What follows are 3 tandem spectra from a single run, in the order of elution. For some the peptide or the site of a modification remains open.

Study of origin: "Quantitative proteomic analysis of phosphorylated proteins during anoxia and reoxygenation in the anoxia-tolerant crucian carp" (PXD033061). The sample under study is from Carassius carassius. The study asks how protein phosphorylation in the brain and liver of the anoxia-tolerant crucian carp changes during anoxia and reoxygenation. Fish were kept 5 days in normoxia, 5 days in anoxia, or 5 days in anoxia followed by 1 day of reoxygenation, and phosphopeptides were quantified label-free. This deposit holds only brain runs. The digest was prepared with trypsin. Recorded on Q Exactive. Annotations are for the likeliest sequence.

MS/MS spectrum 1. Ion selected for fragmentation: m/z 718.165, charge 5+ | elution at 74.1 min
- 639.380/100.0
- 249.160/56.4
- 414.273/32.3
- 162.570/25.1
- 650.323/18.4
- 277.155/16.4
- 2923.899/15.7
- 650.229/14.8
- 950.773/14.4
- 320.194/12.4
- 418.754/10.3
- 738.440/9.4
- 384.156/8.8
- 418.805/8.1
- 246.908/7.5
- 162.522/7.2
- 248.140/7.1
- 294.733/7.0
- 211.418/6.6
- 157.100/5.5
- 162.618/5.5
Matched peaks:
639.380: y6
249.160: a2
414.273: y4
277.155: b2
320.194: y6²⁺
738.440: y7
Possible sequences:
1. YLETS(+79.97)DDDQIDTEKVKPVAKPEPVAVPQPVAK (confidence 0.25)
2. YLET(+79.97)SDDDQIDTEKVKPVAKPEPVAVPQPVAK (confidence 0.15)
3. YLETSDDDQIDT(+79.97)EKVKPVAKPEPVAVPQPVAK (confidence 0.15)

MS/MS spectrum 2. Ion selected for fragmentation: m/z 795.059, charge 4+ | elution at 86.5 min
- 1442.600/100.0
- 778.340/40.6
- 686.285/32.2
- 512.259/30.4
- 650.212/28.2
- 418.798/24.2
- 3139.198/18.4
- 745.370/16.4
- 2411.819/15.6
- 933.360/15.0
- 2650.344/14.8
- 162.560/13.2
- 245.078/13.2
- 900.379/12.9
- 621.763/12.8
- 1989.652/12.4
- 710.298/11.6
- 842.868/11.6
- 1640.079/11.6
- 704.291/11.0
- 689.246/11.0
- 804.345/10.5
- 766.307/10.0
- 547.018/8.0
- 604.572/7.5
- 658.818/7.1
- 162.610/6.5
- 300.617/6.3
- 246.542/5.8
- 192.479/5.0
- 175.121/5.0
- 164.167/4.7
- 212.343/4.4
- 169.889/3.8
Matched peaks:
1442.600: y12
778.340: y13²⁺
686.285: y11²⁺
512.259: y4
933.360: b10-H2O
245.078: internal-DE
900.379: y15²⁺
621.763: y10²⁺
842.868: y14²⁺
175.121: y1
Possible sequences:
1. EAGHGPGTDEMS(+79.97)EDELAEDEEEIDHAER (confidence 0.45)
2. EAGHGPGT(+79.97)DEMSEDELAEDEEEIDHAER (confidence 0.40)

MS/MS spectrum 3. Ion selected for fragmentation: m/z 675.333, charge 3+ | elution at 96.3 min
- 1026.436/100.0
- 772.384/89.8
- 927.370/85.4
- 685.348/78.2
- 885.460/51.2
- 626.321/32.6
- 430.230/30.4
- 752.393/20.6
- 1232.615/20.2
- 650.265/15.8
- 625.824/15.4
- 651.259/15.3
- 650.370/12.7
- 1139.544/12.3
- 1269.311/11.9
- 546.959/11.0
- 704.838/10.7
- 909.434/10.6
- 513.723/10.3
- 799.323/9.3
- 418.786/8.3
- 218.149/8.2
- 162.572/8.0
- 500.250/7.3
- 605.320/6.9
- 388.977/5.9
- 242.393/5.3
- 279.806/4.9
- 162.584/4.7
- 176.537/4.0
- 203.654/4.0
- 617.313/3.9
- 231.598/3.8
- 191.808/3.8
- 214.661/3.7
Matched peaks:
1026.436: b9
772.384: y8
927.370: b8
685.348: y7
885.460: y9
430.230: y4
651.259: b6
513.723: b9²⁺
218.149: y2
605.320: y12-NH3²⁺
Possible sequences:
1. RAS(+79.97)GQAFEVILSPSAPDAK (confidence 0.90)
Chemical formula: C85H139N24O31P | Calculated mass: 2022.9776 Da | Explained intensity: 66% | Residues whose order the peaks leave open: R1-A6, F7-E8, P13-A15, P16-D17, A18-K19